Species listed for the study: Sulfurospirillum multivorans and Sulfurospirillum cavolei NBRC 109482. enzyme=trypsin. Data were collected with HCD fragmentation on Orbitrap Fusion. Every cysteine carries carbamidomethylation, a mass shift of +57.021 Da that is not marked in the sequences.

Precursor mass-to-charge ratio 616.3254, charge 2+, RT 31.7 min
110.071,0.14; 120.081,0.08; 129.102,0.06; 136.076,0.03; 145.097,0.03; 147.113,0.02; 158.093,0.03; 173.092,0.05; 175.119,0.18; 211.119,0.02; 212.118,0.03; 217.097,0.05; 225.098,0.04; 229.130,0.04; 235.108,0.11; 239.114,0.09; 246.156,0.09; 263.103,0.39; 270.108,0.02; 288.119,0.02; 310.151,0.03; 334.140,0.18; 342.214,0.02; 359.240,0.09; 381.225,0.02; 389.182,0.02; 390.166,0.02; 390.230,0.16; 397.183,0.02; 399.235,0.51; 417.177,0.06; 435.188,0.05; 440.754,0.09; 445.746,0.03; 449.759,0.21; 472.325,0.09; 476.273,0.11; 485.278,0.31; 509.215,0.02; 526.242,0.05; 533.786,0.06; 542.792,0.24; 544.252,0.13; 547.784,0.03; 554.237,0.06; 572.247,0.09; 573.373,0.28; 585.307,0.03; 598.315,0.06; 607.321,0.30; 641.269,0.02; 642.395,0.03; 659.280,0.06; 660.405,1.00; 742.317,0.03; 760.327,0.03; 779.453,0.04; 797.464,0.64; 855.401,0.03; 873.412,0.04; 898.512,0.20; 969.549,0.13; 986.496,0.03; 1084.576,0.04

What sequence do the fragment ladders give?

The precursor sits at m/z 616.3254 with charge 2+, so the neutral mass is 1230.636 Da.

y series, reading in from the C-terminus, initial value water plus a proton (19.018):
y1 175.119: +156.101 = R
y2 246.156: +71.037 = A
y3 359.240: +113.084 = L/I
y4 472.325: +113.085 = L/I
y5 573.373: +101.048 = T
y6 660.405: +87.032 = S
y7 797.464: +137.059 = H
y8 898.512: +101.048 = T
y9 969.549: +71.037 = A
y10 1084.576: +115.027 = D
Mass difference, last y ion to MH+: 147.07 = F

b ladder (N-terminus first), start = proton (1.007):
b2 263.103: +262.096 = a mass that would fit D + F, or M + M
b3 334.140: +71.037 = A
b4 435.188: +101.048 = T
b5 572.247: +137.059 = H
b6 659.280: +87.033 = S
b7 760.327: +101.047 = T
b8 873.412: +113.085 = L/I
b9 986.496: +113.084 = L/I
The whole peptide (MH+ - H2O) lies 227.14 above the last b ion, matching a mass that would fit A + R, or L/I + N, or Q + V

Peptide match FDATHSTIIAR; calc. mass 1230.636 Da. The mass differences alone cannot distinguish L from I.

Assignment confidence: 0.99
Fragment matches: {"660.405": "y6+", "797.464": "y7+", "399.235": "y7++", "263.103": "b2+", "485.278": "y9++", "607.321": "parent-H2O++", "573.373": "y5+", "542.792": "y10++", "449.759": "y8++", "898.512": "y8+", "175.119": "y1+", "334.140": "b3+", "390.230": "y7-H2O++", "110.071": "H immonium", "969.549": "y9+", "544.252": "a5+", "235.108": "a2+", "476.273": "y9-H2O++", "359.240": "y3+", "440.754": "y8-H2O++", "239.114": "TH internal", "472.325": "y4+", "572.247": "b5+", "246.156": "y2+", "120.081": "F immonium", "554.237": "b5-H2O+", "659.280": "b6+", "417.177": "b4-H2O+", "533.786": "y10-H2O++", "435.188": "b4+", "173.092": "AT internal", "225.098": "HS internal", "229.130": "y2-NH3+", "1084.576": "y10+", "873.412": "b8+", "779.453": "y7-H2O+", "642.395": "y6-H2O+", "855.401": "b8-H2O+", "742.317": "b7-H2O+", "310.151": "ATH internal", "760.327": "b7+", "158.093": "y1-NH3+", "145.097": "AT-CO internal", "986.496": "b9+", "288.119": "DAT internal", "342.214": "y3-NH3+", "397.183": "ATHS internal", "270.108": "DAT-H2O internal", "211.119": "TH-CO internal", "641.269": "b6-H2O+"}